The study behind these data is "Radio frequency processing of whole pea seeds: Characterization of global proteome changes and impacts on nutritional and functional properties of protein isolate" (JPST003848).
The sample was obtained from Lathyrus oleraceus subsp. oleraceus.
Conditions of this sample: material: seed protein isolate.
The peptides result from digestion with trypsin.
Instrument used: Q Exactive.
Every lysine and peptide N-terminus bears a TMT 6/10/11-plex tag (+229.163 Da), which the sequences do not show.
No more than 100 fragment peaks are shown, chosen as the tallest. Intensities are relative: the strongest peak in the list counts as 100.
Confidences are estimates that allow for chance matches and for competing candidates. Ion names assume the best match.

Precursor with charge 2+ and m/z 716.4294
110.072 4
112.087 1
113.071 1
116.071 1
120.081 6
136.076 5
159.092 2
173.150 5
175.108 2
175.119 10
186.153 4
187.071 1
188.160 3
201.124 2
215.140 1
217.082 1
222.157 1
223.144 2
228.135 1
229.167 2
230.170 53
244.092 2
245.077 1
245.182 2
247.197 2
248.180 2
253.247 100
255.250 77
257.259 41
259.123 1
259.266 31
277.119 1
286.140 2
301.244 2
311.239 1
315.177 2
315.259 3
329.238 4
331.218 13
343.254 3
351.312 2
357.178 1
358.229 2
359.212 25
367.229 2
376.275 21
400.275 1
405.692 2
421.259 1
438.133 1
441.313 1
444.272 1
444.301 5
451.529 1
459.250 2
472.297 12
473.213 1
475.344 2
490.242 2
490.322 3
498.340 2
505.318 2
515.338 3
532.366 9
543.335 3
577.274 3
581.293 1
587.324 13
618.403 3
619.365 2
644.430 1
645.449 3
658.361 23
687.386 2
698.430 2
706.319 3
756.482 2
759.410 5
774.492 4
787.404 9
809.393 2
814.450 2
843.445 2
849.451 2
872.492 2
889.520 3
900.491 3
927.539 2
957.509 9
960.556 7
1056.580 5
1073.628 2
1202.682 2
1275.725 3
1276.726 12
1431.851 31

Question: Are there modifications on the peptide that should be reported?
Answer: No, nothing to report.

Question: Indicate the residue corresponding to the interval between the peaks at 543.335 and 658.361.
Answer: The residue mass of aspartate (D) is 115.027, which matches the gap of 115.026.

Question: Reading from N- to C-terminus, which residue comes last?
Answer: The residue is lysine (K).

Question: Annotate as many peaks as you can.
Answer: 376.275 = y1 +K, 475.344 = y2 +V, 532.366 = y3 +G, 645.449 = y4 +L, 774.492 = y5 +E, 889.520 = y6 +D, 960.556 = y7 +A, 359.212 = b1 +E, 472.297 = b2 +L, 543.335 = b3 +A, 658.361 = b4 +D, 787.404 = b5 +E, 900.491 = b6 +L, 957.509 = b7 +G, 1056.580 = b8 +V, 756.482 = y5-H2O, 872.492 = y6-NH3, 331.218 = a1, 444.301 = a2, 515.338 = a3, 759.410 = a5, 1431.851 = precursor, 230.170 = tag ion

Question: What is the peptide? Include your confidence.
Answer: ELADELGVK, very high